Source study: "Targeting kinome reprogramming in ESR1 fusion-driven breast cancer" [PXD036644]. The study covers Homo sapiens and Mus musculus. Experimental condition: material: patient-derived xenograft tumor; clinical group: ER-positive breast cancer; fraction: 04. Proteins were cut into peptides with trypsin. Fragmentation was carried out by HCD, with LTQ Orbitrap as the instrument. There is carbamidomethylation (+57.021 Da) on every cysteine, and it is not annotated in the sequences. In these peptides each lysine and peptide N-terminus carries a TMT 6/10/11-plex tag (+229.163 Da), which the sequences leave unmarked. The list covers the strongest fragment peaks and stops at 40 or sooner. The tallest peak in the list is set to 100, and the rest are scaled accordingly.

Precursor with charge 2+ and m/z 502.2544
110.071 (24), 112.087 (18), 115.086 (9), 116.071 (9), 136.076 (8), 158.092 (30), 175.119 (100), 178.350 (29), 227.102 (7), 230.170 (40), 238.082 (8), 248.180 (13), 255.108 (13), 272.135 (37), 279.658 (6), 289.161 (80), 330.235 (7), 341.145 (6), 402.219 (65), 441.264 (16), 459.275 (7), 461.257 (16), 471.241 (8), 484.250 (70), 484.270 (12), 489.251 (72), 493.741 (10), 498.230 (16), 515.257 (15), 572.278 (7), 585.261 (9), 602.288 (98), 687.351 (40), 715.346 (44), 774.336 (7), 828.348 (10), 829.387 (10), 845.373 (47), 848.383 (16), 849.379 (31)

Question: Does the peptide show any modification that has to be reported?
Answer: None to report.

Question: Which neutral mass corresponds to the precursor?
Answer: Taking the proton mass 1.00728 off the m/z and then multiplying by 2 gives 1002.494 Da.

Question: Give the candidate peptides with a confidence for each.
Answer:
1) GDSPENR, 0.95

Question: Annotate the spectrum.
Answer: 112.087 (immonium R-NH3), 158.092 (y1-NH3), 175.119 (y1), 227.102 (internal PE), 230.170 (cleaved tag), 272.135 (y2-NH3), 289.161 (y2), 341.145 (internal PEN), 402.219 (b2), 461.257 (a3), 471.241 (b3-H2O), 489.251 (b3), 493.741 (parent-NH3++), 498.230 (y4-NH3), 515.257 (y4), 585.261 (y5-NH3), 602.288 (y5), 687.351 (a5), 715.346 (b5), 829.387 (b6)